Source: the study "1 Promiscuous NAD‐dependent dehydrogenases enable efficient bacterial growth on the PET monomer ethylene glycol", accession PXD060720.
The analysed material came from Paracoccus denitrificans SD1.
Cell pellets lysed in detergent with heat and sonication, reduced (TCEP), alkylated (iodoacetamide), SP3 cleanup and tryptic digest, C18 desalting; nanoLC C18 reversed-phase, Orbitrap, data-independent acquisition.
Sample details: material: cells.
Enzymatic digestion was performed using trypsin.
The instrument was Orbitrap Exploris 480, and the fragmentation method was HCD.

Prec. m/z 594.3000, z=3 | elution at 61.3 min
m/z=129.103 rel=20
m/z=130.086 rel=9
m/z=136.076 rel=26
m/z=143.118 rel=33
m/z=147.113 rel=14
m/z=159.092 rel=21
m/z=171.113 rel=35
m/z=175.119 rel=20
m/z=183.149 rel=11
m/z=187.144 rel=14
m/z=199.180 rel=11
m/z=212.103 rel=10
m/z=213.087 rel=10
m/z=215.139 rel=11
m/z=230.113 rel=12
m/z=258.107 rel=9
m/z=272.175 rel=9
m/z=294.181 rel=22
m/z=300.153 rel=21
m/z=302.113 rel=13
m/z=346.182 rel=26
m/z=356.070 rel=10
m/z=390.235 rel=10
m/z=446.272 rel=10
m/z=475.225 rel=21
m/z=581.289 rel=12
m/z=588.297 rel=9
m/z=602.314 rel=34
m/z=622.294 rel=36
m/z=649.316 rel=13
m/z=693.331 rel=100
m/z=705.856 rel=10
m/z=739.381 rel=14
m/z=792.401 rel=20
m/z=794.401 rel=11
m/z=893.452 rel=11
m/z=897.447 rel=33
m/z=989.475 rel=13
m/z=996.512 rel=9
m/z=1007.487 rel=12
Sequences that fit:
#1 QEILDWVSAHPDATAK | 0.99
Calculated monoisotopic mass: 1779.8792 Da; Precursor error: -0.6 ppm; Cleavages seen: 9 of 15; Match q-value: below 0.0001; From protein: Ribonuclease R (rnr, A1B5Z3); Protein positions: 8-23; Species: Paracoccus denitrificans; Observed mass: 1779.878 Da
Labelled peaks: 602.314 y6, 897.447 y9, 159.092 imm. W, 129.103 y1-H2O, 792.401 y8-H2O, 739.381 y7, 147.113 y1, 649.316 y12++, 581.289 b5-H2O, 230.113 a2, 705.856 y13++, 390.235 y4, 588.297 p-H2O+++, 130.086 y1-NH3, 258.107 b2, 996.512 y10
Further peaks fit a co-eluting peptide: VAEYPTINTVAFEGNR/3 at m/z 594.30, with 171.113 b2, 175.119 y1, 300.153 b3, 346.182 y3, 475.225 y4, 622.294 y5, 693.331 y6, 893.452 y8, 1007.487 y9